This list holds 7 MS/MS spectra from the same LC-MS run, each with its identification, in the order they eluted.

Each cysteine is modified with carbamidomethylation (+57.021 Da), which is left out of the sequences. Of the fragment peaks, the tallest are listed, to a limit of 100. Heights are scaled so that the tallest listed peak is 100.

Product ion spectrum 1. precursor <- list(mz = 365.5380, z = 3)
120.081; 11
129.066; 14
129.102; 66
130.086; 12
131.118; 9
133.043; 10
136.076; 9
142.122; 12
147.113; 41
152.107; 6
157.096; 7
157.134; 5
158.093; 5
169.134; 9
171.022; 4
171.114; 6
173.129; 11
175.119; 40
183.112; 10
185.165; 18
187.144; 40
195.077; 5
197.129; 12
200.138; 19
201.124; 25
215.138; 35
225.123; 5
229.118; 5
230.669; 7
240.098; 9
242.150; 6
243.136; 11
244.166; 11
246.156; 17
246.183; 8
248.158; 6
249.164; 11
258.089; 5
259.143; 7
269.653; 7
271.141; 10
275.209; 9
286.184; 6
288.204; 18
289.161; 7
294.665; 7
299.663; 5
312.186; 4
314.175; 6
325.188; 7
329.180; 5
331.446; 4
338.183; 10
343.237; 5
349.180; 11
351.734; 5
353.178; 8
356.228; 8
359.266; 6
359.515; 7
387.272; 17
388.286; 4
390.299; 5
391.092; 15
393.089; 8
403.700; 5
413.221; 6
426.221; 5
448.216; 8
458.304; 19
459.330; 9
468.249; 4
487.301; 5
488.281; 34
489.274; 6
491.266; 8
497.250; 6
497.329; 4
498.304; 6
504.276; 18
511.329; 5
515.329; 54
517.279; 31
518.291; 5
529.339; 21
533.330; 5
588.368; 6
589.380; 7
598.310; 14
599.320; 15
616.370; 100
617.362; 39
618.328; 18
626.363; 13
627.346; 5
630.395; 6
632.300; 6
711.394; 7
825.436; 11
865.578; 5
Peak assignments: 175.119 (y1 +R), 289.161 (y2 +N), 426.221 (y3 +H), 497.250 (y4 +A), 598.310 (y5 +T), 711.394 (y6 +L), 825.436 (y7 +N), 413.221 (y7^2), 491.266 (y9^2 +GV), 171.114 (b2 +IG), 158.093 (y1-NH3)
Putative peptide: IGVNLTAHNR - 0.90
Chemical formula: C46H79N17O14
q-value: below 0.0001
Order not fixed by the main ion series: none

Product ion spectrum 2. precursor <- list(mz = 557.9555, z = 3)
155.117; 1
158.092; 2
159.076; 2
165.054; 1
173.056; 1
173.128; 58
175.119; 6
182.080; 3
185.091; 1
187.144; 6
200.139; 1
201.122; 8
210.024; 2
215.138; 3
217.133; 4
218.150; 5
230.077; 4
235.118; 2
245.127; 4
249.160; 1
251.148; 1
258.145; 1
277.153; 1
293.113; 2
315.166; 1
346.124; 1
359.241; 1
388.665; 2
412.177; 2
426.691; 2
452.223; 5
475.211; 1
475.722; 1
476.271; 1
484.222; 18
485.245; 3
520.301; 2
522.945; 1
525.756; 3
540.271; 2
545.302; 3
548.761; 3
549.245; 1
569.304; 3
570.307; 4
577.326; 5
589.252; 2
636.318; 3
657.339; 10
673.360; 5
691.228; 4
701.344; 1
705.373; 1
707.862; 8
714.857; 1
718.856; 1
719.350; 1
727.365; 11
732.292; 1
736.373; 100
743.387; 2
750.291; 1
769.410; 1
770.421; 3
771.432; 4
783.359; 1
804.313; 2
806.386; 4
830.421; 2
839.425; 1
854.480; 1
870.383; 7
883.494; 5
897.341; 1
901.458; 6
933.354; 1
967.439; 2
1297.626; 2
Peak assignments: 175.119 (y1 +R), 359.241 (y3 +AL), 545.302 (y5 +GE), 673.360 (y7 +GA), 883.494 (y9 +PL), 520.301 (y10^2 +R), 577.326 (y11^2 +N), 657.339 (y12^2 +C), 707.862 (y13^2 +T), 736.373 (y14^2 +G), 201.122 (b2 +SI), 258.145 (b3 +G), 158.092 (y1-NH3), 769.410 (y8-NH3), 727.365 (y14-H2O^2), 173.128 (a2), 159.076 (internal GT)
Putative peptide: SIGTCNRPLGAGEALR - 0.99
Chemical formula: C68H118N24O23S
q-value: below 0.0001
Source protein: Spermatid perinuclear RNA-binding protein (Strbp, G3HLH5)
Species: Cricetulus griseus
Order not fixed by the main ion series: S1-I2, P8-L9, G10-A11, G12-E13, A14-L15

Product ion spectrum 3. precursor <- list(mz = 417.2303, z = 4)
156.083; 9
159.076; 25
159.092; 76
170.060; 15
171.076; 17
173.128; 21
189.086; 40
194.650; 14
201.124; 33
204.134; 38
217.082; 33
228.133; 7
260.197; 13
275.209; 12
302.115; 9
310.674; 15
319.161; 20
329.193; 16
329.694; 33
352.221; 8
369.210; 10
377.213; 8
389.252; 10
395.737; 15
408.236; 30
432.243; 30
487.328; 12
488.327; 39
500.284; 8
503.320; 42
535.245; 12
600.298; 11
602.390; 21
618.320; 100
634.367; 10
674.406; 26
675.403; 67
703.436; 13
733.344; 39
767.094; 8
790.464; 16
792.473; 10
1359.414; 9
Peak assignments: 275.209 (y2 +KK), 194.650 (y3^2 +L), 503.320 (y4 +D), 602.390 (y5 +V), 703.436 (y6 +T), 352.221 (y6^2), 790.464 (y7 +S), 395.737 (y7^2)
Putative peptide: YDKQIDLSTVDLKK - 0.99
Chemical formula: C74H124N18O25
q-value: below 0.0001
Order not fixed by the main ion series: Y1-L7

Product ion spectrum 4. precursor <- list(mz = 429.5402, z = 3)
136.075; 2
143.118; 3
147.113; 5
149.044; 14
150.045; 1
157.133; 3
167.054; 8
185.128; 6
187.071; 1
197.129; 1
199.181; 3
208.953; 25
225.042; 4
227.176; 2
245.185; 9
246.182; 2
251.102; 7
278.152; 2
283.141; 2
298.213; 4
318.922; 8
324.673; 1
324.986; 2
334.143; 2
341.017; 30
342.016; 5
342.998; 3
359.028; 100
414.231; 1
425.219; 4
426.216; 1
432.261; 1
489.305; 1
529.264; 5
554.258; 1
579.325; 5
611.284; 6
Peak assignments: 147.113 (y1 +K), 278.152 (y2 +M), 425.219 (y3 +F), 554.258 (y4 +E), 611.284 (y5 +G), 414.231 (b4), 529.264 (b5 +D), 283.141 (b3-H2O)
Putative peptide: DGKLDFGEFMK - 0.90
Chemical formula: C58H87N13O18S
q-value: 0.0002
Order not fixed by the main ion series: D1-L4

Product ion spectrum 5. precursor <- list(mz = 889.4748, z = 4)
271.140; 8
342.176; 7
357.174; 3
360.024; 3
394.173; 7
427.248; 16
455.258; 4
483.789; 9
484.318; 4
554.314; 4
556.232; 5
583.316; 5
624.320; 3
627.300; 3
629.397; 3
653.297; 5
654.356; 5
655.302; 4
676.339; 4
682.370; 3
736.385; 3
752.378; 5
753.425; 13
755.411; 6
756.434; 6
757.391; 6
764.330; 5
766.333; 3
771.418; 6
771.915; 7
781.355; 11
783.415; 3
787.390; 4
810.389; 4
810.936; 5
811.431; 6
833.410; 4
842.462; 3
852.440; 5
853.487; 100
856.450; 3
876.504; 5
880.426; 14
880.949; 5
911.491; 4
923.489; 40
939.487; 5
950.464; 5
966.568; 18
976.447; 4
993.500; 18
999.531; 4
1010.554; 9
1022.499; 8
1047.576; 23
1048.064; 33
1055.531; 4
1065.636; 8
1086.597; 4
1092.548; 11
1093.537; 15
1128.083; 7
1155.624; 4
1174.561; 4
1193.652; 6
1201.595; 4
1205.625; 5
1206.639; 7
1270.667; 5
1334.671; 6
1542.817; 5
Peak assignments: 484.318 (y4), 756.434 (y7 +GQS), 853.487 (y8 +P), 427.248 (y8^2), 966.568 (y9 +L), 483.789 (y9^2), 1065.636 (y10 +V), 810.936 (y16^2), 923.489 (y19^2 +PGA), 271.140 (b3 +AQA), 342.176 (b4 +A), 455.258 (b5 +L), 583.316 (b6 +Q), 654.356 (b7 +A), 753.425 (b8 +V), 911.491 (b10 +SA), 1010.554 (b11 +V), 357.174 (internal EGAV), 556.232 (internal PSNEGA), 811.431 (y16^2+i)
Putative peptide: AQAALQAVSAVQSGNLSLPGAPSNEGAVLPGQSPVLR - 0.90
Chemical formula: C153H256N46O51
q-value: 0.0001
Order not fixed by the main ion series: A1-A3, S9-A10, Q12-L18, P19-A21, P22-A27, G31-S33, P34-R37

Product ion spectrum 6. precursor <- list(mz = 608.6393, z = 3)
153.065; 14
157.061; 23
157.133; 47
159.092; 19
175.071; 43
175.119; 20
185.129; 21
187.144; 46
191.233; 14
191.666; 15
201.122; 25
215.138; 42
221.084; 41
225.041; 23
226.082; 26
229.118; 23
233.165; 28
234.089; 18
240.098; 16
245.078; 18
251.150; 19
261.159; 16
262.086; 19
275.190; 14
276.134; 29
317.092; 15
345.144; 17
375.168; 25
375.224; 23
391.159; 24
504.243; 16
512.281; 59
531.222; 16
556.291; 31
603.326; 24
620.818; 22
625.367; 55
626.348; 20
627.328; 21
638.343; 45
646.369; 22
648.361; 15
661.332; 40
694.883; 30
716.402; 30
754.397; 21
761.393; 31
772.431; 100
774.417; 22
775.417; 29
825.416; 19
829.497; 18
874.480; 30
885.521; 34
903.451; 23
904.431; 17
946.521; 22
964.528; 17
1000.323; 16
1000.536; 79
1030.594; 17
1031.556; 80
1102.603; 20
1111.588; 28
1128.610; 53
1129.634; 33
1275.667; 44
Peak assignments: 375.224 (y3 +LDK), 512.281 (y4 +H), 625.367 (y5 +L), 772.431 (y6 +F), 885.521 (y7 +I), 1000.536 (y8 +D), 1128.610 (y9 +Q), 1275.667 (y10 +F), 638.343 (y10^2), 694.883 (y11^2 +L), 825.416 (y13^2 +CT), 175.071 (b2 +SS), 1111.588 (y9-NH3), 556.291 (y9-NH3^2), 157.061 (b2-H2O), 317.092 (b3-H2O), 531.222 (b5-H2O), 375.168 (internal CTL), 391.159 (internal FQD), 504.243 (internal LFQD)
Putative peptide: SSCTLFQDIFLHLDK - 0.99
Chemical formula: C82H126N20O25S
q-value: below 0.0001
Order not fixed by the main ion series: C3-T4, L13-K15

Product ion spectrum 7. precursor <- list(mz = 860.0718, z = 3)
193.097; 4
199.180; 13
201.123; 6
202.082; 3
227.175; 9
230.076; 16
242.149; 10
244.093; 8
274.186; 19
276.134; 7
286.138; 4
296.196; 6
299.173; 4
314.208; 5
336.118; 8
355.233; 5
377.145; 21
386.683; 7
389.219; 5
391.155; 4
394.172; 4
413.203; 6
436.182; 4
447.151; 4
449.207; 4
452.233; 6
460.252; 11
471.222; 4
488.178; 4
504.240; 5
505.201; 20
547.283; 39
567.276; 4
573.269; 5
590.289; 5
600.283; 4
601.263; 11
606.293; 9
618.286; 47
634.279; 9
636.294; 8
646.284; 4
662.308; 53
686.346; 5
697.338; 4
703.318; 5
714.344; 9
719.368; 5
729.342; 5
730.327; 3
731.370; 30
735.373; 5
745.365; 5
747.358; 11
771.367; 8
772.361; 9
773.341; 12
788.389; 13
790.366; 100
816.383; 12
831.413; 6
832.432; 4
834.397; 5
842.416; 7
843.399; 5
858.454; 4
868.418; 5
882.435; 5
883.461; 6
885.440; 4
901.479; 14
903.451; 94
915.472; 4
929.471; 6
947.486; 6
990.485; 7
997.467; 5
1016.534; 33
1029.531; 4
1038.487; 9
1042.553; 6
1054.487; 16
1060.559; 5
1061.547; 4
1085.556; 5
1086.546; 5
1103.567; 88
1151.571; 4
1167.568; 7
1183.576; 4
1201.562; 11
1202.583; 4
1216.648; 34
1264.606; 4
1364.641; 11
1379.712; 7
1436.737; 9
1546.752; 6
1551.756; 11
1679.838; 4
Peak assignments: 636.294 (y5), 735.373 (y6 +V), 882.435 (y7 +F), 997.467 (y8 +D), 1054.487 (y9 +G), 1167.568 (y10 +L), 227.175 (b2 +IL), 355.233 (b3 +Q), 745.365 (b7), 858.454 (b8 +I), 915.472 (b9 +G), 1264.606 (b12 +YDA), 504.240 (y4-H2O), 618.286 (y5-H2O), 990.485 (y9-CH4SO), 199.180 (a2)
Putative peptide: ILQSSSEIGYDAM[Oxidation]LGDFVNM[Oxidation]VEK - 0.90
Chemical formula: C111H176N26O40S2
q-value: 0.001
Order not fixed by the main ion series: S4-E7, Y10-A12, N19-K23
Probably co-isolated: NDFQLIGIQDGYLSLLQDSGEVR (3+), giving 230.076 (b2), 274.186 (y2), 377.145 (b3), 460.252 (y4), 505.201 (b4), 547.283 (y5), 662.308 (y6), 731.370 (b6), 788.389 (b7), 790.366 (y7), 901.479 (b8), 903.451 (y8), 1016.534 (y9), 1029.531 (b9), 1103.567 (y10), 1216.648 (y11), 1364.641 (b12), 1379.712 (y12), 1436.737 (y13), 1551.756 (y14)

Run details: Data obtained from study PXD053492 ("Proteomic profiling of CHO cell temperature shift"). The sample analysed here came from Cricetulus griseus. The study asks how lowering culture temperature changes the proteome of a monoclonal antibody-producing CHO-K1 cell line. Shake-flask cultures were grown at 37 °C, and after 48 h some flasks were shifted to 31 °C while the others stayed at 37 °C. Cells were sampled for label-free LC-MS/MS proteomics. Conditions of this sample: strain: CHO-K1 (monoclonal antibody producing); material: cells; medium: SFM-II; treatment: 37 °C (no shift). enzyme=trypsin. Instrument = Orbitrap Eclipse; fragmentation = HCD.